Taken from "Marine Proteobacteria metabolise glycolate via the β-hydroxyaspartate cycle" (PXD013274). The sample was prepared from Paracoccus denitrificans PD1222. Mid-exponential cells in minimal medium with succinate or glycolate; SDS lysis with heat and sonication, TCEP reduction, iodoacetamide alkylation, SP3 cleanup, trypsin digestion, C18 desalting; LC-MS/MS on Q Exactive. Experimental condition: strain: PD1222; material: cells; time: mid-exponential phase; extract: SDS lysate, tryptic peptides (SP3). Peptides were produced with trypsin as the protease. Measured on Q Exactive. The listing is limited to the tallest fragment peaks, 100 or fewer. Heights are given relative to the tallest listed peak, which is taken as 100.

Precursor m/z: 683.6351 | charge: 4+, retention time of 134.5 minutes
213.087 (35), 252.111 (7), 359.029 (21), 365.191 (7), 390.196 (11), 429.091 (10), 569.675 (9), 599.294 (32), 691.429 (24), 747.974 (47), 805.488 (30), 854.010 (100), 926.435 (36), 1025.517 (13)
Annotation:
y12++: 691.429
y13++ +L: 747.974
y14++ +D: 805.488
y15++ +P: 854.010
y15+++: 569.675
b5: 599.294
b8 +PTE: 926.435
b9 +V: 1025.517
b7-H2O++: 390.196
PD internal: 213.087
HN internal: 252.111
LHN internal: 365.191
Proposed peptides:
1) YALHNPTEVPDLGGLREELILLLR - strong
Formula: C124H203N33O36; Error: +1.6 ppm; Bond coverage: 6 of 23; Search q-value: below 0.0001; Source protein: Transcriptional regulator, TetR family (Pden_0164, A1AYD7); Taxon: Paracoccus denitrificans; Order not fixed by the main ion series: Y1-N5, P6-E8, G13-R24